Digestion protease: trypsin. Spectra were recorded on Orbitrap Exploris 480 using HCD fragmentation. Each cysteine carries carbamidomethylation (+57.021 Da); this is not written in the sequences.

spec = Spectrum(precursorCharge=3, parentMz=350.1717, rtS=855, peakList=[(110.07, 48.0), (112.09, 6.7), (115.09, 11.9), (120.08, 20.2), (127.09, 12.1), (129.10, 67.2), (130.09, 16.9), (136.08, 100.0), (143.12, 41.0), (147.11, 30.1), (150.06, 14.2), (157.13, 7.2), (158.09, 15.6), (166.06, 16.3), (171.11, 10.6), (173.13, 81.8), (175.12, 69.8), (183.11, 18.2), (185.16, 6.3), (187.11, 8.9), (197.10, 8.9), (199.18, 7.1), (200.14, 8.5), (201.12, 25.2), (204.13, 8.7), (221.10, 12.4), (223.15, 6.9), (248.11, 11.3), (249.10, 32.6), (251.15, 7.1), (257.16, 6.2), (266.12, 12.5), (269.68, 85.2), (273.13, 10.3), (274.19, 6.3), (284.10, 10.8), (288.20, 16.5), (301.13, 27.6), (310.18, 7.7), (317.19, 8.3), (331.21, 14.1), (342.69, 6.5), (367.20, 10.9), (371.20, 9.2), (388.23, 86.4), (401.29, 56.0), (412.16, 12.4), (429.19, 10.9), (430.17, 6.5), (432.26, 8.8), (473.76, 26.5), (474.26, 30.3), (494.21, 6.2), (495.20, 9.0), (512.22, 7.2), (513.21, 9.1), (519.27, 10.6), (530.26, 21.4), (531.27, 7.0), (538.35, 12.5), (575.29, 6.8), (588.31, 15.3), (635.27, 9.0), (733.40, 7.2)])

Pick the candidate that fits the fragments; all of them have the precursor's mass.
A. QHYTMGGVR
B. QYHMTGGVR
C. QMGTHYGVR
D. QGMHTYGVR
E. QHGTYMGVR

QHYTMGGVR, labeled A.

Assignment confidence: very high, 99%
Marked peaks: 110.07 imm(H) | 112.09 imm(R-NH3) | 136.08 imm(Y) | 158.09 y_1-NH3 | 175.12 y_1 | 248.11 b_2-H2O | 249.10 b_2-NH3 | 257.16 y_2-NH3 | 266.12 b_2 | 274.19 y_2 | 331.21 y_3 | 371.20 y_4-NH3 | 388.23 y_4 | 412.16 b_3-NH3 | 429.19 b_3 | 512.22 b_4-H2O | 513.21 b_4-NH3 | 519.27 y_5